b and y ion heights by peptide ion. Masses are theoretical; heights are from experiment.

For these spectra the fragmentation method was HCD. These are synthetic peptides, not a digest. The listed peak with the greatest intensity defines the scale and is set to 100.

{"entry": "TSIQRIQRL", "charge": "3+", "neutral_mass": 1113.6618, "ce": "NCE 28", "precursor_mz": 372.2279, "mz": [685.447, 586.331, 529.346, 507.314, 463.798, 416.262, 407.256, 343.227, 288.203, 189.087, 132.102], "intensity": [0.2, 0.2, 3.4, 100.0, 68.9, 3.0, 57.1, 3.4, 0.9, 5.9, 0.8], "annotation": ["y5", "b5", "y4", "y8²⁺", "y7²⁺", "y3", "y6²⁺", "y5²⁺", "y2", "b2", "y1"]}

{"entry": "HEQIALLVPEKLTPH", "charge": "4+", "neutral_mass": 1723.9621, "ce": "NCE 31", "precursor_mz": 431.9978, "mz": [1033.604, 920.520, 821.452, 805.457, 724.399, 692.373, 609.366, 595.356, 579.289, 573.848, 517.306, 508.251, 467.261, 460.764, 411.229, 395.167, 362.703, 354.177, 346.690, 298.182, 290.148, 274.489, 267.109, 254.629, 253.130, 198.087, 156.077], "intensity": [1.1, 4.7, 45.8, 2.1, 5.4, 7.1, 1.9, 9.4, 23.3, 6.8, 2.5, 49.4, 4.2, 19.7, 100.0, 55.4, 0.9, 6.5, 0.5, 1.1, 4.1, 0.7, 20.6, 1.3, 25.1, 0.8, 26.9], "annotation": ["y9", "y8", "y7", "b7", "y6", "b6", "y11²⁺", "y5", "b5", "y10²⁺", "y9²⁺", "b4", "y4", "y8²⁺", "y7²⁺", "b3", "y6²⁺", "y3", "b6²⁺", "y5²⁺", "b5²⁺", "y7³⁺", "b2", "b4²⁺", "y2", "b3²⁺", "y1"]}

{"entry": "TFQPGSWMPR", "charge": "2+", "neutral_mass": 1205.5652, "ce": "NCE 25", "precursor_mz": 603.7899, "mz": [958.456, 935.408, 830.398, 733.345, 676.324, 589.292, 553.266, 479.732, 474.235, 415.703, 403.212, 377.182, 272.172, 249.123, 175.119], "intensity": [14.5, 0.5, 100.0, 4.1, 1.5, 3.8, 0.6, 9.1, 0.6, 6.9, 7.2, 16.2, 8.4, 16.6, 2.0], "annotation": ["y8", "b8", "y7", "y6", "y5", "y4", "y9²⁺", "y8²⁺", "b4", "y7²⁺", "y3", "b3", "y2", "b2", "y1"]}

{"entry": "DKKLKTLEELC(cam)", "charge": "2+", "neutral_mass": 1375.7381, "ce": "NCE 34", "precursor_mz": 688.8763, "mz": [1198.704, 1133.623, 1085.620, 1005.529, 956.578, 892.444, 827.535, 764.349, 663.302, 631.363, 613.403, 599.856, 567.315, 550.218, 543.314, 485.308, 478.792, 421.175, 414.271, 372.224, 292.133, 244.129, 179.048], "intensity": [4.7, 3.4, 6.5, 3.0, 4.4, 3.7, 3.9, 0.7, 0.5, 4.2, 4.0, 8.8, 1.8, 0.6, 10.2, 11.2, 2.7, 1.3, 1.3, 5.7, 29.6, 9.4, 100.0], "annotation": ["b10", "y9", "b9", "y8", "b8", "y7", "b7", "y6", "y5", "y10²⁺", "b5", "b10²⁺", "y9²⁺", "y4", "b9²⁺", "b4", "b8²⁺", "y3", "b7²⁺", "b3", "y2", "b2", "y1"]}

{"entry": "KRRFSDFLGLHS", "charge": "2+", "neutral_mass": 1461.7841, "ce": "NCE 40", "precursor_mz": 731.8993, "mz": [1220.690, 1107.606, 937.500, 790.432, 679.378, 675.405, 673.367, 610.849, 554.307, 526.298, 469.254, 441.304, 413.214, 395.720, 356.193, 285.203, 243.109, 106.050], "intensity": [7.8, 16.5, 3.5, 19.6, 11.8, 4.6, 6.0, 8.6, 36.7, 6.2, 7.5, 3.2, 8.6, 47.3, 4.6, 6.3, 100.0, 2.0], "annotation": ["b10", "b9", "b7", "b6", "b11²⁺", "b5", "y6", "b10²⁺", "b9²⁺", "y5", "b7²⁺", "b3", "y4", "b6²⁺", "y3", "b2", "y2", "y1"]}

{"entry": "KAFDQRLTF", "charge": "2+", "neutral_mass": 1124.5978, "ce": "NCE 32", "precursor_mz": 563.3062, "mz": [997.510, 960.526, 926.473, 859.478, 779.405, 746.394, 664.378, 536.319, 480.767, 463.740, 462.235, 430.243, 380.218, 373.701, 347.208, 267.134, 200.139, 166.086], "intensity": [100.0, 1.6, 86.5, 2.4, 31.5, 2.6, 83.7, 5.6, 10.6, 2.7, 19.2, 4.3, 0.6, 4.0, 4.7, 7.0, 14.1, 10.6], "annotation": ["y8", "b8", "y7", "b7", "y6", "b6", "y5", "y4", "b8²⁺", "y7²⁺", "b4", "b7²⁺", "y3", "b6²⁺", "b3", "y2", "b2", "y1"]}